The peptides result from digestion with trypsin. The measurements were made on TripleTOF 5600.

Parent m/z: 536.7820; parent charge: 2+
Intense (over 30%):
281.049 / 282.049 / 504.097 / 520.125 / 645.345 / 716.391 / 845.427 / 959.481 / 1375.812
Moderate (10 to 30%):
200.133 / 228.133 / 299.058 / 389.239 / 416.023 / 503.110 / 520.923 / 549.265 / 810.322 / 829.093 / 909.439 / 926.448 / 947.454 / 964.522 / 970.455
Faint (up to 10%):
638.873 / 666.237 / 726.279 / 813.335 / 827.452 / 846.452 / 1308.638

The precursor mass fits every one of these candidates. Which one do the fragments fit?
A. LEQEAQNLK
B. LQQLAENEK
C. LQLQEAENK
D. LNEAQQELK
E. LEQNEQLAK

D. Matching the b and y ions to the spectrum gives 2 for A, 2 for B, 2 for C, 7 for D and 2 for E.

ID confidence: very high, 99%
Assignments: 200.133 a2; 228.133 b2; 389.239 y3; 645.345 y5; 716.391 y6; 845.427 y7; 909.439 b8-NH3; 926.448 b8; 959.481 y8